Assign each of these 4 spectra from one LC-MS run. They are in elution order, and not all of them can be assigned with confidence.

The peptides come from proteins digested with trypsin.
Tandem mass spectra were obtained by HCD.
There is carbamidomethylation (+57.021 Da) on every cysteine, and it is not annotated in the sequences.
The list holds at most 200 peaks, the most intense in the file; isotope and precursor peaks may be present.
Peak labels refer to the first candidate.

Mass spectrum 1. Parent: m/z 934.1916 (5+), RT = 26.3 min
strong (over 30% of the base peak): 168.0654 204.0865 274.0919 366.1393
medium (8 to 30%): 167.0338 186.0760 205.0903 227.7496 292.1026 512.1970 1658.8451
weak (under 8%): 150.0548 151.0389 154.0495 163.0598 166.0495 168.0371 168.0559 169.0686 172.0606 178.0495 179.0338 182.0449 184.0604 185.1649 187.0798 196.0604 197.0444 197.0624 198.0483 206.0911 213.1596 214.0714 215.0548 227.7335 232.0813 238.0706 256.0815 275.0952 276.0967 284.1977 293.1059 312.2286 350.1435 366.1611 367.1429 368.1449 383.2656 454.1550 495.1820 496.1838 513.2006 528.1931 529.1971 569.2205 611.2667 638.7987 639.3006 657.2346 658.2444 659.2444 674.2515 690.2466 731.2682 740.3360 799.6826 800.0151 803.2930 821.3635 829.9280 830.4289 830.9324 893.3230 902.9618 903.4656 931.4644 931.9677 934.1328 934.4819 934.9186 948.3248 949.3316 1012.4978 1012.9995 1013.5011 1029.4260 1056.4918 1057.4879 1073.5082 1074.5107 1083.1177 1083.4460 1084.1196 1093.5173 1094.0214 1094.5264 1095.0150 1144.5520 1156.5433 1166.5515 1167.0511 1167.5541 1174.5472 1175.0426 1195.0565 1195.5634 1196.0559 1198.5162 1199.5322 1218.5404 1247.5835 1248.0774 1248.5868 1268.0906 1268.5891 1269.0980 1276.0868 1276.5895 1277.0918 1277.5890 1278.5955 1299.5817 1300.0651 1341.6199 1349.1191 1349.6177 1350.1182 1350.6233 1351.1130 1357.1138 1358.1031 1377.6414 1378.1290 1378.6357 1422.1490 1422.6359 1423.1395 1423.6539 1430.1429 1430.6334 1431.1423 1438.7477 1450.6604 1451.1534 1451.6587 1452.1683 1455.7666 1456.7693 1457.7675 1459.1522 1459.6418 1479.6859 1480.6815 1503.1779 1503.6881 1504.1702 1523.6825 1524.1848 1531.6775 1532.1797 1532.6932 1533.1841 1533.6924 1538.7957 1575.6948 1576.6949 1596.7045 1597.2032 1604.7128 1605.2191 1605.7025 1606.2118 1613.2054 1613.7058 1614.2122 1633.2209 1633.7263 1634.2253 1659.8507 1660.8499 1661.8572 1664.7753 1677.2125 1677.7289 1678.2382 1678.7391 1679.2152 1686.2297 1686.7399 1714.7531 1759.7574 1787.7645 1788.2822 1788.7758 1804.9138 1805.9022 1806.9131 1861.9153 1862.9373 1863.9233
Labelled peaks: y10 1073.5082, b2 +VL 213.1596, b3 +V 312.2286, b4 +A 383.2656, y10-NH3 1056.4918, a2 185.1649, ox HexNAc-2H2O 168.0654, ox HexNAc-H2O 186.0760, ox HexNAc 204.0865, ox NeuAc-H2O 274.0919, ox NeuAc 292.1026, ox HexHexNAc 366.1393, ox HexHexNAcFuc 512.1970, ox Hex2HexNAc 528.1931, ox HexHexNAcNeuAc 657.2346, Y1++ 829.9280, Y2++ 931.4644, Y3++ 1012.4978, Y4++ 1093.5173, Y0 1455.7666, Y1 1658.8451, Y1+Fuc 1804.9138, internal LVA 284.1977, internal PPSEEA 611.2667, ox HexNAc-2H2O iso1 169.0686, ox HexNAc-H2O iso1 187.0798, ox HexNAc iso1 205.0903, ox HexNAc iso2 206.0911, ox NeuAc-H2O iso1 275.0952, ox NeuAc-H2O iso2 276.0967, ox NeuAc iso1 293.1059, ox HexHexNAc iso1 367.1429, ox HexHexNAc iso2 368.1449, ox HexHexNAcFuc iso1 513.2006, ox Hex2HexNAc iso1 529.1971, Y1++ iso1 830.4289, Y1++ iso2 830.9324, Y2++ iso1 931.9677, Y3++ iso1 1012.9995, Y3++ iso2 1013.5011, y10-NH3 iso1 1057.4879, y10 iso1 1074.5107, Y4++ iso1 1094.0214, Y4++ iso2 1094.5264, Y0 iso1 1456.7693, Y0 iso2 1457.7675, Y1 iso1 1659.8507, Y1 iso2 1660.8499, Y1 iso3 1661.8572, Y1+Fuc iso1 1805.9022, Y1+Fuc iso2 1806.9131
Candidate sequences:
1. VLVAPPSEEAN(HexNAc6Hex6Fuc1NeuAc3)TTK at M+1, 0.90
Theoretical neutral mass: 4664.8990 Da; Bonds covered: 3 of 13; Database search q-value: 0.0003

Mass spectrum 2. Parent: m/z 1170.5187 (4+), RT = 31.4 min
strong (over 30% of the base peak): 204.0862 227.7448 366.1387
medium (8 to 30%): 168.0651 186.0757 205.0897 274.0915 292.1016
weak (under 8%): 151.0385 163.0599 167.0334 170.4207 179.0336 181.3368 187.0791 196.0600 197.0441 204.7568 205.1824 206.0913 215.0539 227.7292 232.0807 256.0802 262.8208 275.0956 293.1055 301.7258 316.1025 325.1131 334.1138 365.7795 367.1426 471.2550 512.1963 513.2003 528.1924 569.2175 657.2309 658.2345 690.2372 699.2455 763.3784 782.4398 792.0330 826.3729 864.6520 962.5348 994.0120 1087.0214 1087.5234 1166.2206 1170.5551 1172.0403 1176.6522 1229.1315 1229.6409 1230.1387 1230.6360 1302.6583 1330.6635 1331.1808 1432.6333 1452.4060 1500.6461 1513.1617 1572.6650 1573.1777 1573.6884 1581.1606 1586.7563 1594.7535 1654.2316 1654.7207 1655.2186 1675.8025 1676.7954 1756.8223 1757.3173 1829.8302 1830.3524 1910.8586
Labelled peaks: no ion series assigned
Candidate sequences: not identified

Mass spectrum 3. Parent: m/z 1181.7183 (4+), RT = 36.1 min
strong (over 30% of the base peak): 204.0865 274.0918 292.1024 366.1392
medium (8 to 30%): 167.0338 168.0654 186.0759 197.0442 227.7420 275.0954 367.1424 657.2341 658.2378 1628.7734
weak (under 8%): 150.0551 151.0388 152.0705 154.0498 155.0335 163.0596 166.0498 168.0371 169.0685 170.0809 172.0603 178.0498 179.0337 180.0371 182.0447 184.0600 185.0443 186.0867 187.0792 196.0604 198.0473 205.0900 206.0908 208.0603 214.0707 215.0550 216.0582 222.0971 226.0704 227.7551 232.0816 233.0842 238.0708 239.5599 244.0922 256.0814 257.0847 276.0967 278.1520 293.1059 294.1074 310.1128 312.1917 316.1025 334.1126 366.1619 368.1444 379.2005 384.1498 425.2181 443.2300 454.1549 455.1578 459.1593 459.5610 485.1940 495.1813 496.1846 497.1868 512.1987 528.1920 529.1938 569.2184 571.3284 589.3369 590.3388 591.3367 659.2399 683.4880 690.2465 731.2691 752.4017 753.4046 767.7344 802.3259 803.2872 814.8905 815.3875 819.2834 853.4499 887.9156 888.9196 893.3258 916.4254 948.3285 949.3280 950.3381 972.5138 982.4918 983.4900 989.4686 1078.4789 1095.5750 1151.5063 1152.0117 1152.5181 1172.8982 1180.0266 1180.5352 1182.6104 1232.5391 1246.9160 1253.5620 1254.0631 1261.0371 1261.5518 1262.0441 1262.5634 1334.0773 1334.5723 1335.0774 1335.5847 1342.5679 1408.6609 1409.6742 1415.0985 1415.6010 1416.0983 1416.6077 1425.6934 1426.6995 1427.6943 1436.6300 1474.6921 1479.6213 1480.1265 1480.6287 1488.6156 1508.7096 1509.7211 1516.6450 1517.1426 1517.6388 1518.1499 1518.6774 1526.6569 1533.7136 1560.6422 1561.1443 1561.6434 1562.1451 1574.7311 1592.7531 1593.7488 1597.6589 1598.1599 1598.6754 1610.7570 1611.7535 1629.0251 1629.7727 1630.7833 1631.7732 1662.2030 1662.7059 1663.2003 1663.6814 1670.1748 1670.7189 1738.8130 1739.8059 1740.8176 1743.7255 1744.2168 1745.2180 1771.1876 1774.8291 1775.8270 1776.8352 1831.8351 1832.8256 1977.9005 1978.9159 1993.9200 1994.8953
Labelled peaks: y3 +TMK 379.2005, y5 +PL 589.3369, y6 +Y 752.4017, y7 +T 853.4499, ox HexNAc-2H2O 168.0654, ox HexNAc-H2O 186.0759, ox HexNAc 204.0865, ox NeuAc-H2O 274.0918, ox NeuAc 292.1024, ox HexHexNAc 366.1392, ox HexHexNAcFuc 512.1987, ox Hex2HexNAc 528.1920, ox HexHexNAcNeuAc 657.2341, Y4++ 1078.4789, Y0 1425.6934, Y1 1628.7734, Y1+Fuc 1774.8291, Y3 1993.9200, internal PLT 312.1917, internal PLTM 443.2300, ox HexNAc-2H2O iso1 169.0685, ox HexNAc-H2O iso1 187.0792, ox HexNAc iso1 205.0900, ox HexNAc iso2 206.0908, ox NeuAc-H2O iso1 275.0954, ox NeuAc-H2O iso2 276.0967, ox NeuAc iso1 293.1059, ox NeuAc iso2 294.1074, ox HexHexNAc iso1 367.1424, ox HexHexNAc iso2 368.1444, ox Hex2HexNAc iso1 529.1938, y5 iso1 590.3388, y5 iso2 591.3367, ox HexHexNAcNeuAc iso1 658.2378, ox HexHexNAcNeuAc iso2 659.2399, y6 iso1 753.4046, Y0 iso1 1426.6995, Y0 iso2 1427.6943, Y1 iso1 1629.7727, Y1 iso2 1630.7833, Y1 iso3 1631.7732, Y1+Fuc iso1 1775.8270, Y1+Fuc iso2 1776.8352
Candidate sequences:
1. N(HexNAc5Hex6Fuc1NeuAc4)ESLETYPLTMK, 0.90
Theoretical neutral mass: 4722.8391 Da; Precursor error: +1.1 ppm; Bonds covered: 4 of 11; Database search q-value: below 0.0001

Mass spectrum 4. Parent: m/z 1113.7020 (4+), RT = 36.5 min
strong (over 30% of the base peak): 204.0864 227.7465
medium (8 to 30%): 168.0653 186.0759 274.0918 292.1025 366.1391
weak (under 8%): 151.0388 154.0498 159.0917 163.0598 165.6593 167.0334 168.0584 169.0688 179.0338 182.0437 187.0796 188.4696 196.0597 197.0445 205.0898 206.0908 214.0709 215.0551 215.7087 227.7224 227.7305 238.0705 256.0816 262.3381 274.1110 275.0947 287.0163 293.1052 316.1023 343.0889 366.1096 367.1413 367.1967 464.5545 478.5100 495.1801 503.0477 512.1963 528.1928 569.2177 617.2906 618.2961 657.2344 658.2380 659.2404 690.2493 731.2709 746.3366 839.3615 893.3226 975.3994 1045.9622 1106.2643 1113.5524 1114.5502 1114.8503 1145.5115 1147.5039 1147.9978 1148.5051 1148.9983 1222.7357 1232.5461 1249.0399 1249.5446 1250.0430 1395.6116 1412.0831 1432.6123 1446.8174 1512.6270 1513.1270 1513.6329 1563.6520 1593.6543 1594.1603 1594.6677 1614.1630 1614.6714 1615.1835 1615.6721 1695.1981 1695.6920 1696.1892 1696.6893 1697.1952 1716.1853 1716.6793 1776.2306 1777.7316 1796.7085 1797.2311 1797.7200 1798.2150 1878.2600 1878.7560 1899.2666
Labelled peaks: no ion series assigned
Candidate sequences: none found